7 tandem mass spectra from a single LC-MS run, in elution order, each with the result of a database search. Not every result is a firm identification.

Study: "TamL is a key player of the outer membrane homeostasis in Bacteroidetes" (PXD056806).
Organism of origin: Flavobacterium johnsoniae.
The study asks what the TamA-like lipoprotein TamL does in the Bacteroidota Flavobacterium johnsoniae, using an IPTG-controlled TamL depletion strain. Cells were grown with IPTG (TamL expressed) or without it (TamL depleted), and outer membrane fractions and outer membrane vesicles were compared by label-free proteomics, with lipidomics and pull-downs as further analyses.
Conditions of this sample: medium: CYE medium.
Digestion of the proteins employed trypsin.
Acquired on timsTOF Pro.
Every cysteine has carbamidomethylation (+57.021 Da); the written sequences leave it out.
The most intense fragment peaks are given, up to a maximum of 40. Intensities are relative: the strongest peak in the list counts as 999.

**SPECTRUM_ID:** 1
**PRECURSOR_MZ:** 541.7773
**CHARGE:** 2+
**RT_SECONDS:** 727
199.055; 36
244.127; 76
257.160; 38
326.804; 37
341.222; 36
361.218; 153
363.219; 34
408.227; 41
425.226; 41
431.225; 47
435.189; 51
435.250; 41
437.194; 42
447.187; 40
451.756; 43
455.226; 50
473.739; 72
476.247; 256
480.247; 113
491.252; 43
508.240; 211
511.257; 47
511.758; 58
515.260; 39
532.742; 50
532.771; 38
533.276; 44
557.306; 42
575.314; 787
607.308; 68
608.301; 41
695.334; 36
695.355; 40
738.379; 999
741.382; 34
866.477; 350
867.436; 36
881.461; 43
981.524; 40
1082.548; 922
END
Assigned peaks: 244.127 (int(DK)), 257.160 (y2-17), 361.218 (y3), 425.226 (y7-17^2+), 476.247 (y4), 480.247 (a4), 491.252 (y8^2+), 508.240 (b4), 532.771 (precursor-18^2+), 533.276 (precursor-18^2+ 13C), 557.306 (y5-18), 575.314 (y5), 607.308 (b5), 738.379 (y6), 866.477 (y7), 1082.548 (precursor)
Proposed peptide: TDKYVDSVR (99%)
PTMs: none; Theoretical neutral mass: 1081.5404 Da; Intensity explained: 80%; Cleavages seen: 6 of 8; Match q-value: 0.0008

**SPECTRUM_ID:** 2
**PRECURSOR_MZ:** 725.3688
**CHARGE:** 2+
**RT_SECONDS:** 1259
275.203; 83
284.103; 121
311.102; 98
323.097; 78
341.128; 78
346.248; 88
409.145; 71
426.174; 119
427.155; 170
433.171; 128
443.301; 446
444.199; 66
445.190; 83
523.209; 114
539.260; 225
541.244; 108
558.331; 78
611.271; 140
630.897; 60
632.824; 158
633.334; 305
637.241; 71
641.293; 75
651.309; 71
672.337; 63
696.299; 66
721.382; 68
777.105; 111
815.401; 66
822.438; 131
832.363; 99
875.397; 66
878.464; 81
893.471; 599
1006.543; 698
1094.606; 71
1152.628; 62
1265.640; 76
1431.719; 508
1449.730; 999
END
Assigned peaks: 275.203 (y2), 346.248 (y3), 426.174 (b5-18), 427.155 (b5-17), 443.301 (y4), 539.260 (b6-18), 558.331 (y5), 611.271 (b7-17), 632.824 (y12^2+), 721.382 (y6), 822.438 (y7), 875.397 (b9-17), 893.471 (y8), 1006.543 (y9), 1449.730 (precursor)
Proposed peptide: ANNGSIATYDPAKK (99%)
PTMs: none; Theoretical neutral mass: 1448.7260 Da; Intensity explained: 60%; Cleavages seen: 9 of 13; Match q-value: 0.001

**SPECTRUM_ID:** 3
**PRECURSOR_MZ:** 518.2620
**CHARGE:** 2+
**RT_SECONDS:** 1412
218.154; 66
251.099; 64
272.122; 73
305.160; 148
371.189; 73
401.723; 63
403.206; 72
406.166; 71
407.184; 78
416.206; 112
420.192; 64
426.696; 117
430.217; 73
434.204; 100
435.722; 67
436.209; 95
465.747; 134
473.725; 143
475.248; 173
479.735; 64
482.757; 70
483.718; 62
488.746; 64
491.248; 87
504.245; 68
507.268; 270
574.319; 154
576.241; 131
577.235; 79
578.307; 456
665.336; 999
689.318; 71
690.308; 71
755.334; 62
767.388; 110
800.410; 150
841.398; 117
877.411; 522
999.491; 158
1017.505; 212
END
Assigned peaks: 272.122 (int(T[Dehydrated]TS)), 371.189 (b4), 416.206 (y8-18^2+), 465.747 (y9-18^2+), 507.268 (y4), 578.307 (y5), 665.336 (y6)
Proposed peptide: SVT[Dehydrated]TSAFNAR (10%) / SVTT[Dehydrated]SAFNAR (10%) / S[Dehydrated]VTTSAFNAR (5%)

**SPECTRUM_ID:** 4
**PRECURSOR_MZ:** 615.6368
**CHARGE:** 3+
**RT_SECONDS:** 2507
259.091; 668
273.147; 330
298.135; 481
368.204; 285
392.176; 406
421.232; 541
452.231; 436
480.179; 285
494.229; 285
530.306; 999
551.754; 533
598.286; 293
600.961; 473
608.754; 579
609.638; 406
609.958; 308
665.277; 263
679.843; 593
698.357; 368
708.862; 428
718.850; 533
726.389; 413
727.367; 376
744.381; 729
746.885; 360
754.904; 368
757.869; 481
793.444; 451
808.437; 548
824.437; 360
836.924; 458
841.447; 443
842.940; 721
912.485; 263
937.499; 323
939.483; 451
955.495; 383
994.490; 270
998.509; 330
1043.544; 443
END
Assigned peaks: 421.232 (y8^2+), 530.306 (y5), 608.754 (b11^2+), 609.638 (precursor-18^3+), 609.958 (precursor-17^3+), 665.277 (b6), 726.389 (y7-18), 727.367 (y7-17), 746.885 (y14-17^2+), 824.437 (y8-17), 836.924 (y15^2+), 841.447 (y8), 937.499 (y9-18), 955.495 (y9)
Proposed peptide: GDYLDTN[Ammonia-loss]KNPDVNLGAR (35%)

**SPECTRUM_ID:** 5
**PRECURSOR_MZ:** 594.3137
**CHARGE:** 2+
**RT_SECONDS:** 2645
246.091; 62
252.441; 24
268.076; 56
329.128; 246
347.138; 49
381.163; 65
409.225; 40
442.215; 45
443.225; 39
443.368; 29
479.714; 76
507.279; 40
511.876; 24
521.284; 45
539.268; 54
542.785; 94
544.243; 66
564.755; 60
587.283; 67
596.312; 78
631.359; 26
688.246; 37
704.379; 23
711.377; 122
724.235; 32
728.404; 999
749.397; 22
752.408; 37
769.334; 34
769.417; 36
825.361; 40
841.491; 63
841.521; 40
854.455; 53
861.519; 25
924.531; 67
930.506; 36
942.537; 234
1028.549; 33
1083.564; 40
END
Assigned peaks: 246.091 (b2), 329.128 (b3-18), 347.138 (b3), 442.215 (b4-18), 539.268 (b5-18), 711.377 (y6-17), 728.404 (y6), 841.491 (y7), 924.531 (y8-18), 942.537 (y8)
Proposed peptide: NMTIPQTNLR (90%)
PTMs: none; Theoretical neutral mass: 1186.6128 Da; Intensity explained: 60%; Cleavages seen: 3 of 9; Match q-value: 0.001

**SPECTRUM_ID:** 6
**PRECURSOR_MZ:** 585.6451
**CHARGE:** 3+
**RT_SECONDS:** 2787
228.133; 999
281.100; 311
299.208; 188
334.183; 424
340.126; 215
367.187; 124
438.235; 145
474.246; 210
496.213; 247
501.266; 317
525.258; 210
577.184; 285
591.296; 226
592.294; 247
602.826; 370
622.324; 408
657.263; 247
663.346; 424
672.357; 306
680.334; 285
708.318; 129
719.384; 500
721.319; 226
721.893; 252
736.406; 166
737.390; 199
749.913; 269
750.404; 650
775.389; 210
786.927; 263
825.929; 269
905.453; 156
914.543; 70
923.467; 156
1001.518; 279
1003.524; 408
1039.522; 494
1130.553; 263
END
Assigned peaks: 228.133 (int(AGV)), 501.266 (y9^2+), 591.296 (y5), 622.324 (y11^2+), 663.346 (y12-17^2+), 719.384 (y6), 736.406 (b8-18), 737.390 (b8-17), 749.913 (y14^2+), 1001.518 (y9), 1130.553 (y10)
Proposed peptide: NAAGVVIQ[Deamidated]PNAKPGDFR (85%)
PTMs: deamidation on Q8; Theoretical neutral mass: 1753.9111 Da; Intensity explained: 36%; Cleavages seen: 6 of 16; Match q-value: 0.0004

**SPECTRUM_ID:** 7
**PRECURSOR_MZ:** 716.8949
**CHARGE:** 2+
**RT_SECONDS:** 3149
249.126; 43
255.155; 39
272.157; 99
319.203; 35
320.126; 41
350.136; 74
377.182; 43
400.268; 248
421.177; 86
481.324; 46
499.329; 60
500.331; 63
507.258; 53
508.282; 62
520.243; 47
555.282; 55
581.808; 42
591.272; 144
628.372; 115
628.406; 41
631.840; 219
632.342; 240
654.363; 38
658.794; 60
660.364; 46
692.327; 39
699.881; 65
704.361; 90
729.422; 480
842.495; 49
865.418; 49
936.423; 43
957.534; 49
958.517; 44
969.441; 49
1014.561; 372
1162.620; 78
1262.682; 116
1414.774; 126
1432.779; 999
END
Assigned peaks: 272.157 (b3), 400.268 (y3), 481.324 (y4-18), 499.329 (y4), 591.272 (b6), 628.372 (y5), 631.840 (y11^2+), 632.342 (y11^2+ 13C), 704.361 (b7), 729.422 (y6), 842.495 (y7), 957.534 (y8), 1014.561 (y9), 1262.682 (y11), 1432.779 (precursor)
Proposed peptide: AVTFGDITEVPKR (99%)
PTMs: none; Theoretical neutral mass: 1431.7722 Da; Intensity explained: 71%; Cleavages seen: 9 of 12; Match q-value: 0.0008